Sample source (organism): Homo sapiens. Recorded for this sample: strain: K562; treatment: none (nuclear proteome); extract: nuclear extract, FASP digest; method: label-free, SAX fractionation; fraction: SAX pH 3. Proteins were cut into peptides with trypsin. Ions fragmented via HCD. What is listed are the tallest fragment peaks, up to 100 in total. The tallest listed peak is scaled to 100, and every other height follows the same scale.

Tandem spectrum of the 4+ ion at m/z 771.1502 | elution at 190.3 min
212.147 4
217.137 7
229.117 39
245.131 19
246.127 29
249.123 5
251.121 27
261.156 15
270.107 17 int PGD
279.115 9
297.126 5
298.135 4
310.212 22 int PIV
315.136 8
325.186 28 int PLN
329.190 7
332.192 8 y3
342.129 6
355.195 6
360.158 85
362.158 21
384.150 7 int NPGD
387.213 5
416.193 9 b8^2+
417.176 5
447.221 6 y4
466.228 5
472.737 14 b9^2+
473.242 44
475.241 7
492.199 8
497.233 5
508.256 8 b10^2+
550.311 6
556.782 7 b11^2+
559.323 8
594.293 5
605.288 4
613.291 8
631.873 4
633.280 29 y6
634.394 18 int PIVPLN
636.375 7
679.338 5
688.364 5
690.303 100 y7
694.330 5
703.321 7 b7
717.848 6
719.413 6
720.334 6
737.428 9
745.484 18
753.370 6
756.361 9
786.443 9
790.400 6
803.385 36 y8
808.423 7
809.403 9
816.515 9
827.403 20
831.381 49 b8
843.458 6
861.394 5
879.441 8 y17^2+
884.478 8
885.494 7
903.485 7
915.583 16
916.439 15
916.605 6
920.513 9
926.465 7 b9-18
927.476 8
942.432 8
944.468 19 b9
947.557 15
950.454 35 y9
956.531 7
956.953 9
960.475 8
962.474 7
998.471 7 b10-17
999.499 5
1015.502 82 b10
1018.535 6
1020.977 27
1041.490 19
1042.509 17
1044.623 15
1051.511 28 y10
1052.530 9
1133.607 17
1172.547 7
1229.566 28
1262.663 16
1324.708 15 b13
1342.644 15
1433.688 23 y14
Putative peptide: KGTAETDQLAPIVPLNPGDLTFLGGEDGQK
Reliability: 0.90
Runners-up: none
Mods: none; Calculated monoisotopic mass: 3080.5666 Da; Precursor mass error: +1.6 ppm; Backbone bonds with an ion: 14 of 29; Protein: Mediator of RNA polymerase II transcription subunit 12 (MED12, Q93074); Measured neutral mass: 3080.572 Da